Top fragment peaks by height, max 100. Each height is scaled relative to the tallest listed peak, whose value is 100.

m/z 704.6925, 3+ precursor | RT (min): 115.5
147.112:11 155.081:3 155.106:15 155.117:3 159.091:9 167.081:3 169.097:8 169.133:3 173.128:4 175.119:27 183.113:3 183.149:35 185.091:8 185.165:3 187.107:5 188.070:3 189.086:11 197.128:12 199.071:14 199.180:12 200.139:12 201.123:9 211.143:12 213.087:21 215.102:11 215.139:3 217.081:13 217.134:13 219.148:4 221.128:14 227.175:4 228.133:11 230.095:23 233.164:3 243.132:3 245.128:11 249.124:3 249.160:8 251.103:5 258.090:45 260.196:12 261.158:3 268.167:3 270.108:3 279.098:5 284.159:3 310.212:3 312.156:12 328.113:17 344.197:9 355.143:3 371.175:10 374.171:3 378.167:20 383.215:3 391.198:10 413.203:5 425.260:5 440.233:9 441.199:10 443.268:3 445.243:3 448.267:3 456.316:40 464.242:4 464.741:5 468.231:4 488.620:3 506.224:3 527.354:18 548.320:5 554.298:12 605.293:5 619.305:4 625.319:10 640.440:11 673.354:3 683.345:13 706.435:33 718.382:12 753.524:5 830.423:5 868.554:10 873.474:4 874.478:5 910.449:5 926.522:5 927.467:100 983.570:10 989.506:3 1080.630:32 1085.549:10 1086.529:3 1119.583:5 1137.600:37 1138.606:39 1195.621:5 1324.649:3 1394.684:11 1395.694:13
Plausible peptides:
* VDYLNLPC[+57.0215]PIPFEELHR (99%)
Mods: carbamidomethylation on C8; Elemental formula: C97H146N24O27S; Calculated mass: 2111.0510 Da; Matched intensity: 33%; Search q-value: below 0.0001; Neutral mass: 2111.056 Da
Matched peaks: 175.119 -> y1+, 187.107 -> a2+, 215.102 -> b2+, 355.143 -> PC[+57.0215]P internal, 371.175 -> LPC[+57.0215] internal, 374.171 -> PFE internal, 378.167 -> b3+, 391.198 -> YLN internal, 425.260 -> y3+, 464.242 -> y7++, 506.224 -> DYLN internal, 554.298 -> y4+, 605.293 -> b5+, 683.345 -> y5+, 718.382 -> b6+, 830.423 -> y6+, 910.449 -> y7-NH3+, 927.467 -> y7+, 1119.583 -> y9-H2O+, 1137.600 -> y9+, 1138.606 -> y9+ iso1, 1394.684 -> y11+, 1395.694 -> y11+ iso1

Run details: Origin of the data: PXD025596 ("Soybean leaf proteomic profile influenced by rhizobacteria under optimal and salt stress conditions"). Sample from Glycine max. Peptides were produced with trypsin as the protease. The experiment used Q Exactive HF as its mass spectrometer.